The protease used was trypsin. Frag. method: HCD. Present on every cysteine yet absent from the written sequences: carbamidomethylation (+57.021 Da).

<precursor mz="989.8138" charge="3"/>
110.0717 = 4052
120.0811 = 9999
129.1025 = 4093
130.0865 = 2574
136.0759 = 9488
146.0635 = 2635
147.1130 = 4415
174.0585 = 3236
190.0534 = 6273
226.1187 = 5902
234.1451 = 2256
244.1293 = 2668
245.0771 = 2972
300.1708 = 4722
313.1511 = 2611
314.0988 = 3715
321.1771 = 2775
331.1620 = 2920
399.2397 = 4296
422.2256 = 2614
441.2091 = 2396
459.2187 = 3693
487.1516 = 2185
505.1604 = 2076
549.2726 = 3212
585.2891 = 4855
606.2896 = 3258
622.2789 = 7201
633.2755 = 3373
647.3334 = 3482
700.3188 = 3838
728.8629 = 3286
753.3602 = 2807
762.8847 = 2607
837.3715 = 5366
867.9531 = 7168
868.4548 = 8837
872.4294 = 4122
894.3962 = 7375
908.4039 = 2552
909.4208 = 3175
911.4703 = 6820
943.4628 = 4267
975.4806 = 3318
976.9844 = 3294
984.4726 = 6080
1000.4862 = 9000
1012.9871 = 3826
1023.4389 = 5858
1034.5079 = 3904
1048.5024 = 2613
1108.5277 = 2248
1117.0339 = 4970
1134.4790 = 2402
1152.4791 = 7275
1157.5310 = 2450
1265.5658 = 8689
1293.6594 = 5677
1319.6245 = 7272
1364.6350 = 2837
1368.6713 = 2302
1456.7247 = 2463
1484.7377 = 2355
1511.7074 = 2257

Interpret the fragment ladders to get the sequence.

The neutral mass of the precursor (m/z 989.8138, 3+) is 2966.420 Da.

With water plus a proton (19.018) as the starting point, the y ladder from the C-terminus reads:
y1 147.1130: +128.0952 = K
y2 234.1451: +87.0321 = S
y3 321.1771: +87.0320 = S
y4 422.2256: +101.0485 = T
y5 585.2891: +163.0635 = Y
y6 700.3188: +115.0297 = D
y7 837.3715: +137.0527 = H
y8 894.3962: +57.0247 = G
y9 1023.4389: +129.0427 = E
y10 1152.4791: +129.0402 = E
y11 1265.5658: +113.0867 = L/I
y12 1364.6350: +99.0692 = V
y13 1511.7074: +147.0724 = F
MH+ - last y ion: 1455.72 = residues left unassigned

The b series goes from the N-terminus, and its starting value is a proton (1.007):
b2 244.1293: +243.1220 = perhaps D + K, or R + S (order unknown)
b3 331.1620: +87.0327 = S
b4 459.2187: +128.0567 = Q
b5 622.2789: +163.0602 = Y
b7 872.4294: +250.1505 = perhaps H + L/I (order unknown)
b8 943.4628: +71.0334 = A
b9 1000.4862: +57.0234 = G
b? 1293.6594: +293.1732 = perhaps H + R (order unknown)
b? 1456.7247: +163.0653 = Y

That gives [243.1220]SQY[250.1505]AG[293.1732]YFVLEEGHDYTSSK; these steps do not settle the rest. Read L as L or I.

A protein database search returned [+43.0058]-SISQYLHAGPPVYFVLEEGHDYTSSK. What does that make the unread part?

[+43.0058]-SI weighs 243.122, for the gap of 243.1220.
LH weighs 250.143, for the gap of 250.1505.
PPV weighs 293.174, for the gap of 293.1732.
Its calculated mass is 2966.409 Da, and the precursor gives 2966.420.

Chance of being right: 0.99
Peak assignments: 120.0811 -> Imm-F; 136.0759 -> Imm-Y; 1000.4862 -> b9; 1265.5658 -> y11; 894.3962 -> y8; 1152.4791 -> y10; 622.2789 -> b5; 984.4726 -> y17++; 226.1187 -> b2-H2O; 1023.4389 -> y9; 1293.6594 -> b12; 837.3715 -> y7; 1117.0339 -> y20++; 585.2891 -> y5; 147.1130 -> y1; 943.4628 -> b8; 872.4294 -> b7; 129.1025 -> y1-H2O; 110.0717 -> Imm-H; 700.3188 -> y6; 1012.9871 -> y18++; 459.2187 -> b4; 647.3334 -> b12++; 728.8629 -> b13++; 549.2726 -> b10++; 331.1620 -> b3; 1364.6350 -> y12; 321.1771 -> y3; 244.1293 -> b2; 422.2256 -> y4; 1048.5024 -> y19++; 313.1511 -> b3-H2O; 130.0865 -> y1-NH3; 1456.7247 -> b13; 1134.4790 -> y10-H2O; 441.2091 -> b4-H2O; 1511.7074 -> y13; 234.1451 -> y2; 1108.5277 -> y20-NH3++